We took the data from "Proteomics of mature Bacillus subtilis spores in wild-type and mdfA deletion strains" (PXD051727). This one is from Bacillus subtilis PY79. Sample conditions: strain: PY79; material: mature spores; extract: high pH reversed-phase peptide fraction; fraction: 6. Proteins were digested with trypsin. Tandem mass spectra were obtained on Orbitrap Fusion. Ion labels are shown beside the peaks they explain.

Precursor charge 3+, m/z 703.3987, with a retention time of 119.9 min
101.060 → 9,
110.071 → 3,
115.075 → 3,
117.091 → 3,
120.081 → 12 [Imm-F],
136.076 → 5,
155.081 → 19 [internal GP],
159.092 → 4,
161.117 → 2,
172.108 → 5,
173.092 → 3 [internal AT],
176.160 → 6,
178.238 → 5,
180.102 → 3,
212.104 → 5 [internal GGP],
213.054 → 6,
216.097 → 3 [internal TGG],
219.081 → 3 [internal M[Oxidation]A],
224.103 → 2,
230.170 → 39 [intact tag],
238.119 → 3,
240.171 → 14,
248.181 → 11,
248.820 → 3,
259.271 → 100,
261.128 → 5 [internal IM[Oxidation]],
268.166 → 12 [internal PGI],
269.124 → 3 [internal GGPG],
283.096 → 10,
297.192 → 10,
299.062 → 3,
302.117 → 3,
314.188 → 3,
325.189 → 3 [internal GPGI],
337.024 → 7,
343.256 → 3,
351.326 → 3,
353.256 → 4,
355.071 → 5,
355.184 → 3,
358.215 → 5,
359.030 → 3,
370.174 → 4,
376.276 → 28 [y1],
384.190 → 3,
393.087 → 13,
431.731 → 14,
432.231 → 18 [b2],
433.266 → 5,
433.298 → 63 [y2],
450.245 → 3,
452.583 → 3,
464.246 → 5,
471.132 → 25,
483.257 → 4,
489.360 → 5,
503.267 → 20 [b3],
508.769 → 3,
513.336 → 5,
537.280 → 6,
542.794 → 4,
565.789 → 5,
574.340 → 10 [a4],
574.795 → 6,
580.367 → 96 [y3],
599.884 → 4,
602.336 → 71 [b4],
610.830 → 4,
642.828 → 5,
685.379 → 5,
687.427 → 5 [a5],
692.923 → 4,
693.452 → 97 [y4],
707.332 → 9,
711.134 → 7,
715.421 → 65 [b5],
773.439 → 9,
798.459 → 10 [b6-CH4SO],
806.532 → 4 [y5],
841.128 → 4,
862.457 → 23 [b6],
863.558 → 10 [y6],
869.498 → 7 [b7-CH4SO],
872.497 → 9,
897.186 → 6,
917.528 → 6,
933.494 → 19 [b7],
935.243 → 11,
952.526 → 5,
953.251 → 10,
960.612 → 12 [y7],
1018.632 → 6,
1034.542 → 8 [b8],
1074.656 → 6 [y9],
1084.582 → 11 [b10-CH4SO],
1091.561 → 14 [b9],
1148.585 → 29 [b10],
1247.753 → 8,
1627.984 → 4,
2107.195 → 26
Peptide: [TMT6plex]-SDAVIM[Oxidation]ATGGPGIIFGK[TMT6plex], probability 99%
Chemical formula: C89[13C]8H160N20[15N]2O27S
Calculated monoisotopic mass: 2107.1753 Da
Error: -0.5 ppm
Explained intensity: 59%
Backbone bonds with an ion: 15 of 16
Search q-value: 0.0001
From protein: Succinate dehydrogenase flavoprotein subunit (sdhA, P08065)
Order not shown by the fragments: S1-D2